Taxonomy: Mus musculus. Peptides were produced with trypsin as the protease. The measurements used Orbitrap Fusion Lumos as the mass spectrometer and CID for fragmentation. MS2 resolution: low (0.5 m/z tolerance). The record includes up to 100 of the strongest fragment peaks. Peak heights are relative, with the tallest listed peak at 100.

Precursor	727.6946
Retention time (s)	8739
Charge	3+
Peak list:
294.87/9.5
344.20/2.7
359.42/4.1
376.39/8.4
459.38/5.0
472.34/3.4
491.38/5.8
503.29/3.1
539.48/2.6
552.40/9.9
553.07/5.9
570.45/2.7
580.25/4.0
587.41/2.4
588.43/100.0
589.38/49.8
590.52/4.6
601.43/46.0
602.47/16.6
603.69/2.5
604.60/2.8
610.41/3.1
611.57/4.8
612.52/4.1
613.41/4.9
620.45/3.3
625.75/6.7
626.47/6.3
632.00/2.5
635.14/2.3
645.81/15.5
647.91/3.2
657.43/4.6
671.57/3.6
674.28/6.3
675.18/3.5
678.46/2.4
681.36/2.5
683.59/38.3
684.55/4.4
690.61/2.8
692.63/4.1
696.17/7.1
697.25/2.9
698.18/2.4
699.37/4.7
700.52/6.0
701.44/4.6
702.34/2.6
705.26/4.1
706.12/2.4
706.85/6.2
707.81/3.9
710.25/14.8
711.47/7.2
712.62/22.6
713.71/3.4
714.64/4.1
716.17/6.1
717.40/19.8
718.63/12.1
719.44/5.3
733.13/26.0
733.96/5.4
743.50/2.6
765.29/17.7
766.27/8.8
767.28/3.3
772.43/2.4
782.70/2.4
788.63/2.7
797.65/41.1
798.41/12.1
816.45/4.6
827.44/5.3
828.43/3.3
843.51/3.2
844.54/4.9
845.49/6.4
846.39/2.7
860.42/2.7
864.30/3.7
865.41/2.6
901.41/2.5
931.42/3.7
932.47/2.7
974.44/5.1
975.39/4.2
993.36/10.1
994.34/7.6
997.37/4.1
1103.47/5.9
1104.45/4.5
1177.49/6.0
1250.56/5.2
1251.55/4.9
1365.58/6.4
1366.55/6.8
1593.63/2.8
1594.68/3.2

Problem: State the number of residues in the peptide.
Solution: Peptide length = 14 residues.

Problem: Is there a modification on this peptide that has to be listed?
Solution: Affirmative: a TMT 6/10/11-plex tag on the N-terminus, oxidation on M6 and a TMT 6/10/11-plex tag on K14.

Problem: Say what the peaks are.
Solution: y1 376.39 | y2 491.38 | y3 588.43 | y3++ 294.87 | y4 717.40 | y5 816.45 | b2 472.34 | b3 601.43 | b5 827.44 | b6 974.44 | b7++ 552.40 | b8 1250.56 | b9 1365.58 | b9++ 683.59 | b10++ 733.13 | b11++ 797.65 | y3-H2O 570.45 | y3 M+1 589.38 | b3 M+1 602.47 | b5 M+1 828.43 | b8 M+1 1251.55 | b9 M+1 1366.55

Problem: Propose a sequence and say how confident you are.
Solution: (tmt)-ELEPEM(ox)EFDVEPDK(tmt)
Assignment confidence: very strong

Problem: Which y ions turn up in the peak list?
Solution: y1, y2, y3, y4 and y5.

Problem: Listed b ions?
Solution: b2, b3, b5, b6, b7, b8, b9, b10 and b11.

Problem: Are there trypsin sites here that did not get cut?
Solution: Count: 0.